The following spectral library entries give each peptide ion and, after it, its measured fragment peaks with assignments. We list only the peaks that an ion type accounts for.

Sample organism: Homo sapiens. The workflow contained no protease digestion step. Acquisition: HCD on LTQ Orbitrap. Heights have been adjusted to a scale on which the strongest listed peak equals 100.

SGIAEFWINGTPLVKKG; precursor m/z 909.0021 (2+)
[120.080, 32] (F immonium)
[159.091, 27] (W immonium)
[183.148, 10] (int PL-CO)
[185.127, 11] (int IA)
[187.106, 15] (y2-NH3)
[201.086, 31] (int AE)
[204.133, 49] (y2)
[211.144, 32] (int PL)
[228.169, 19] (int VK)
[240.132, 10] (b3-H2O)
[257.196, 16] (int KK)
[258.143, 72] (b3)
[273.118, 11] (int NGT)
[301.186, 10] (a4)
[306.158, 9] (int FW-CO)
[310.211, 37] (int PLV)
[311.170, 10] (b4-H2O)
[314.169, 10] (int IAE)
[329.180, 58] (b4)
[332.228, 65] (y3)
[334.152, 17] (int FW)
[348.153, 27] (int AEF)
[430.226, 22] (a5)
[431.294, 18] (y4)
[438.306, 24] (int PLVK)
[440.211, 26] (b5-H2O)
[458.221, 37] (b5)
[566.399, 29] (int PLVKK)
[577.294, 24] (a6)
[587.280, 17] (b6-H2O)
[605.291, 27] (b6)
[641.432, 97] (y6)
[742.479, 14] (y7)
[773.359, 16] (b7-H2O)
[791.368, 44] (b7)
[799.500, 37] (y8)
[896.522, 12] (y9-NH3)
[904.450, 13] (b8)
[913.544, 86] (y9)
[1009.594, 8] (y10-NH3)
[1026.627, 100] (y10)
[1212.705, 94] (y11)
[1359.773, 73] (y12)
[1470.806, 9] (y13-H2O)
[1488.810, 34] (y13)
[1559.845, 27] (y14)
Confidence: 99%

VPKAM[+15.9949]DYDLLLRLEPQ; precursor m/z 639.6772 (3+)
[130.049, 5] (y1-NH3)
[136.075, 11] (Y immonium)
[147.076, 28] (y1)
[169.133, 7] (a2)
[179.116, 3] (b2-H2O)
[197.128, 7] (b2)
[226.154, 15] (int PK)
[227.102, 15] (y2-NH3)
[244.128, 100] (y2)
[325.222, 6] (b3)
[396.260, 5] (b4)
[468.709, 7] (b8(2+))
[512.318, 6] (int LRLE)
[642.354, 13] (y5)
[658.318, 6] (b6)
[716.384, 10] (b12(2+))
[737.429, 9] (y6-H2O)
[755.438, 41] (y6)
[772.928, 7] (b13(2+))
[837.445, 43] (b14(2+))
[850.512, 4] (y7-H2O)
[851.498, 4] (y7-NH3)
[868.522, 26] (y7)
[872.411, 5] (b8-CH4SO)
[909.469, 4] (y15(2+))
[936.409, 18] (b8)
[981.607, 7] (y8)
[985.495, 5] (b9-CH4SO)
[1049.493, 14] (b9)
[1096.633, 5] (y9)
Confidence: 99%

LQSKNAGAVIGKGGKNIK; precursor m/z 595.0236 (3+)
[129.102, 71] (y1-H2O)
[130.086, 7] (y1-NH3)
[147.112, 12] (y1)
[186.123, 24] (int GK)
[216.133, 11] (int SK)
[225.122, 12] (b2-NH3)
[242.149, 32] (b2)
[401.249, 14] (y8(2+))
[457.792, 15] (y9(2+))
[514.638, 10] (y16(3+))
[557.327, 12] (y17(3+))
[571.356, 7] (y12(2+))
[589.017, 22] (precursor-H2O(3+))
[589.352, 36] (precursor-NH3(3+))
[606.873, 9] (y13(2+))
[616.376, 37] (y6)
[655.387, 12] (y14-NH3(2+))
[663.892, 24] (y14(2+))
[727.941, 18] (y15(2+))
[744.471, 8] (y7)
[762.947, 17] (y16-NH3(2+))
[770.412, 22] (b8)
[771.459, 100] (y16(2+))
[801.491, 63] (y8)
[869.481, 31] (b9)
[914.573, 25] (y9)
[982.565, 9] (b10)
Confidence: 99%

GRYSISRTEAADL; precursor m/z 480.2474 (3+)
[132.101, 22] (y1)
[136.075, 9] (Y immonium)
[183.112, 2] (int SI-H2O)
[187.071, 2] (int AD)
[197.103, 4] (b2-NH3)
[201.123, 7] (int SI)
[214.129, 2] (b2)
[229.117, 3] (y2-H2O)
[247.128, 11] (y2)
[410.724, 2] (b7(2+))
[452.733, 2] (b8-NH3(2+))
[464.223, 1] (b4)
[525.768, 19] (b9(2+))
[552.776, 1] (b10-NH3(2+))
[561.287, 23] (b10(2+))
[577.307, 1] (b5)
[587.799, 1] (b11-H2O(2+))
[596.805, 27] (b11(2+))
[645.811, 2] (b12-NH3(2+))
[654.319, 100] (b12(2+))
[904.462, 1] (b8-NH3)
[1033.503, 2] (b9-NH3)
Confidence: 99%

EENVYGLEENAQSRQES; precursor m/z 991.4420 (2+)
[136.075, 6] (Y immonium)
[186.123, 11] (int NV-CO)
[214.118, 4] (int NV)
[231.096, 7] (a2)
[241.080, 13] (b2-H2O)
[259.091, 17] (b2)
[355.123, 43] (b3-H2O)
[373.133, 43] (b3)
[444.207, 13] (a4)
[454.191, 16] (b4-H2O)
[472.202, 16] (b4)
[519.250, 7] (y4)
[606.282, 18] (y5)
[607.273, 4] (a5)
[635.264, 4] (b5)
[674.274, 4] (b6-H2O)
[717.317, 4] (y6-NH3)
[734.335, 12] (y6)
[805.373, 15] (b7)
[919.419, 25] (y8)
[1048.461, 25] (y9)
[1159.493, 8] (b10-H2O)
[1160.475, 8] (b10-NH3)
[1177.501, 59] (b10)
[1290.583, 20] (y11)
[1329.603, 7] (y12-H2O)
[1330.581, 8] (y12-NH3)
[1347.606, 100] (y12)
[1492.661, 8] (y13-H2O)
[1510.670, 86] (y13)
[1609.738, 6] (y14)
[1619.718, 5] (b14)
Confidence: 99%